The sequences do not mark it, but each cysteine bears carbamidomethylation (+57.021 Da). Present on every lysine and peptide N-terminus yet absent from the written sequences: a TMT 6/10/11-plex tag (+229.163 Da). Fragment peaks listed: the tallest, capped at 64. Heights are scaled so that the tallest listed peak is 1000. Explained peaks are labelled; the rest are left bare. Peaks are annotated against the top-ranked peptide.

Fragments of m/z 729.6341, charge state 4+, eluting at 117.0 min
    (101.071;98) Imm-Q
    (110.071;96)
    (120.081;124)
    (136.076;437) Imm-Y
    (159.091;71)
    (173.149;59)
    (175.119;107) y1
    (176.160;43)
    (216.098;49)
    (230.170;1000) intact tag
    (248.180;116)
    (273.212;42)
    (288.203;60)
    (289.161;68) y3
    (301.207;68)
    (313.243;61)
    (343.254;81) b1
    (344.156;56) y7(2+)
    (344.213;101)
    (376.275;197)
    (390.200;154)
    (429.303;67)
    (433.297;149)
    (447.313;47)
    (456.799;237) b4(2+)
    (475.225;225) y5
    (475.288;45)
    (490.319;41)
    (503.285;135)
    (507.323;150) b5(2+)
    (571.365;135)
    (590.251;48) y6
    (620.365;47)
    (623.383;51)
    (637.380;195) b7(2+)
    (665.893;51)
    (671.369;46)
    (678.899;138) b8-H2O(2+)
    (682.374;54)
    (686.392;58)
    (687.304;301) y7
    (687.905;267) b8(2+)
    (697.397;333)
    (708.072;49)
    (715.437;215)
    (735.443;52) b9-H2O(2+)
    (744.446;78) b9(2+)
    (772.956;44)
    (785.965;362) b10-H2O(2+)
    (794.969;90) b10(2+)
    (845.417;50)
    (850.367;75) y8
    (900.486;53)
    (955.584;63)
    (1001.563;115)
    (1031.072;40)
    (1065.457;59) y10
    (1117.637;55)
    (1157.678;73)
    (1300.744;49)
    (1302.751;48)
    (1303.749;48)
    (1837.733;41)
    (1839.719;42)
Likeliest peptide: LKPDTPYTITVYSQYPDGEGGR (0.99)
PTMs: only the fixed ones
Molecular formula: C126[13C]8H205N29[15N]2O41
Mass error: -1.6 ppm
Matched intensity: 54%
Cleavages seen: 14 of 21
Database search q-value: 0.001
Protein match: Collagen alpha-1(XII) chain (Col12a1, Q60847)
Measured neutral mass: 2914.507 Da

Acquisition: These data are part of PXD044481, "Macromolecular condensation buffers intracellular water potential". The biological material was derived from Mus musculus. The proteins underwent trypsin digestion. Mass spectrometer: Q Exactive. Fragmentation method: HCD.